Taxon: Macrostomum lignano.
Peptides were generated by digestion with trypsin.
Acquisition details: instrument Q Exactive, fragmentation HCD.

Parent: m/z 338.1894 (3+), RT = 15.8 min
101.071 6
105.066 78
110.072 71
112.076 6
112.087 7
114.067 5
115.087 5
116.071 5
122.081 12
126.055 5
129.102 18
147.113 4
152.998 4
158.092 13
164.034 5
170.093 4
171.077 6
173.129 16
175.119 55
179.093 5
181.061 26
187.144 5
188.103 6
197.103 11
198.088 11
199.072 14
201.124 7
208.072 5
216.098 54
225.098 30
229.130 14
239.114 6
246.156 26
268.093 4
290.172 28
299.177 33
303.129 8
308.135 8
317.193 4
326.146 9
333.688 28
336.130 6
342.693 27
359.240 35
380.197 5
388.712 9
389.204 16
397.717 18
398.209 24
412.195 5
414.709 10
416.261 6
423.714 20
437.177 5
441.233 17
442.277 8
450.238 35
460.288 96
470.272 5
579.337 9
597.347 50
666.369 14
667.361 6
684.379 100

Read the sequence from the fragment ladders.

The precursor ion at m/z 338.1894 carries charge 3+, so its neutral mass is 1011.546 Da.

We read the y series from the C-terminus, starting from water plus a proton (19.018):
y1 175.119: +156.101 = R
y2 246.156: +71.037 = A
y3 359.240: +113.084 = L/I
y4 460.288: +101.048 = T
y5 597.347: +137.059 = H
y6 684.379: +87.032 = S
End of the y ladder to MH+: 328.17 = an unresolved gap

Putting the steps together: (328.17 Da)SHTLAR. This is not a full sequence. Any L could be I.

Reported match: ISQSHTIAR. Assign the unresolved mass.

- ISQ: calculated 328.175, observed 328.17
Peptide mass: 1011.546 Da (calculated).

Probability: 99%
Fragment ions: 101.071 is imm(Q) | 110.072 is imm(H) | 112.087 is imm(R-NH3) | 158.092 is y1-NH3 | 173.129 is a2 | 175.119 is y1 | 188.103 is int. SQ-CO | 197.103 is int. SH-CO | 198.088 is int. SQ-H2O | 201.124 is b2 | 216.098 is int. SQ | 225.098 is int. SH | 229.130 is y2-NH3 | 239.114 is int. HT | 246.156 is y2 | 290.172 is y5-H2O++ | 299.177 is y5++ | 303.129 is int. SQS | 308.135 is int. SHT-H2O | 326.146 is int. SHT | 333.688 is y6-H2O++ | 342.693 is y6++ | 359.240 is y3 | 397.717 is y7-H2O++ | 441.233 is y8-H2O++ | 442.277 is y4-H2O | 450.238 is y8++ | 460.288 is y4 | 579.337 is y5-H2O | 597.347 is y5 | 666.369 is y6-H2O | 684.379 is y6